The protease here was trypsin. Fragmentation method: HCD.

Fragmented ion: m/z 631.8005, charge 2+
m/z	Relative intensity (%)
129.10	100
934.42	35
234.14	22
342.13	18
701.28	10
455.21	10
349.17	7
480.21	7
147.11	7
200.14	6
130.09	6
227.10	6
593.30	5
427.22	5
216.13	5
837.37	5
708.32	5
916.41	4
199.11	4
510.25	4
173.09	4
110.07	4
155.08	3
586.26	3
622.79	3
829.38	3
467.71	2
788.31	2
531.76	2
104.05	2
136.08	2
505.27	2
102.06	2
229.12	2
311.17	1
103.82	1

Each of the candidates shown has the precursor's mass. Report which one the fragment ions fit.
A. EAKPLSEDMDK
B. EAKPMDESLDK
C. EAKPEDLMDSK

Option C. Counting the matched b and y ions gives 5 for A, 5 for B and 10 for C.

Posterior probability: 90%
Could also be: EAKPDELMDSK - 5%
Annotation, taking the likeliest candidate: 147.11 is y1, 234.14 is y2, 349.17 is y3, 480.21 is y4, 593.30 is y5, 708.32 is y6, 837.37 is y7, 934.42 is y8, 467.71 is y8(2+), 531.76 is y9(2+), 129.10 is y1-H2O, 130.09 is y1-NH3, 216.13 is y2-H2O, 916.41 is y8-H2O, 311.17 is b3-H2O, 102.06 is a1, 173.09 is a2, 622.79 is p-H2O(2+), 199.11 is PE-CO internal, 200.14 is AK internal, 227.10 is PE internal, 229.12 is DL internal, 342.13 is PED internal, 455.21 is PEDL internal, 586.26 is PEDLM internal, 701.28 is PEDLMD internal, 104.05 is imm(M)